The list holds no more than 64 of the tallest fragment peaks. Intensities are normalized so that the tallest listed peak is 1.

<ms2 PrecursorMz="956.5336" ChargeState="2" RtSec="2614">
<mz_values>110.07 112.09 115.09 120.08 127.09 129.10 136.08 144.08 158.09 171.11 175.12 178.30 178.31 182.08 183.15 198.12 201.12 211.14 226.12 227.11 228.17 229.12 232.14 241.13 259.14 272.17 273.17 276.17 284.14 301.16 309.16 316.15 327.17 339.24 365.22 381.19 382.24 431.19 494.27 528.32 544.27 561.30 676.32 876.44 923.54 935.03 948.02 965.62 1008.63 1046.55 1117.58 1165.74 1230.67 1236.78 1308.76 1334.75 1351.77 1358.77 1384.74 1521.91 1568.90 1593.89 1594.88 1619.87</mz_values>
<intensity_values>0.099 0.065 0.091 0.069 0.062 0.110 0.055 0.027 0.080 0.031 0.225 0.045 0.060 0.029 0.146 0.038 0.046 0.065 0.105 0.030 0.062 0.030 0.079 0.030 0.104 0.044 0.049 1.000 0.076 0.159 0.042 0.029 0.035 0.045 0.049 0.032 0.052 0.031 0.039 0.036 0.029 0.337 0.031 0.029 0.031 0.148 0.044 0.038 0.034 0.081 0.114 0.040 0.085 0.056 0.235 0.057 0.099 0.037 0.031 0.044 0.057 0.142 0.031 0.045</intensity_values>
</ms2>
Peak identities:
Imm-R-NH3 112.09
y1-NH3+ 158.09
GL internal 171.11
y1+ 175.12
PI-CO internal 183.15
TV internal 201.12
PI internal 211.14
DI internal 229.12
y2-NH3+ 259.14
a3+ 273.17
y2+ 276.17
b3-NH3+ 284.14
b3+ 301.16
TVD internal 316.15
b4-NH3+ 381.19
PIK[Carbamyl] internal 382.24
y4-NH3+ 431.19
b5-NH3+ 494.27
y5-NH3+ 544.27
y5+ 561.30
y6+ 676.32
y8+ 876.44
b9+ 923.54
precursor-NH3++ 948.02
y10+ 1046.55
y11+ 1117.58
y12+ 1230.67
b13-NH3+ 1334.75
b13+ 1351.77
y13-NH3+ 1384.74
y15-H2O+ 1593.89
y15-NH3+ 1594.88
b16-NH3+ 1619.87
Potential peptides:
#1 GSRPIK[Carbamyl]LAGLTVDIGDTR - 0.90
PTMs: carbamylation on K6
Formula: C81H142N26O27
Precursor error: -0.6 ppm
Matched intensity: 64%
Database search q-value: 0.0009
Precursor neutral mass: 1911.053 Da

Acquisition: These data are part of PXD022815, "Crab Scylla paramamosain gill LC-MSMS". The sample is from Scylla paramamosain. The proteins were cleaved with trypsin. Mass spectrometer Orbitrap Fusion Lumos, fragmentation HCD.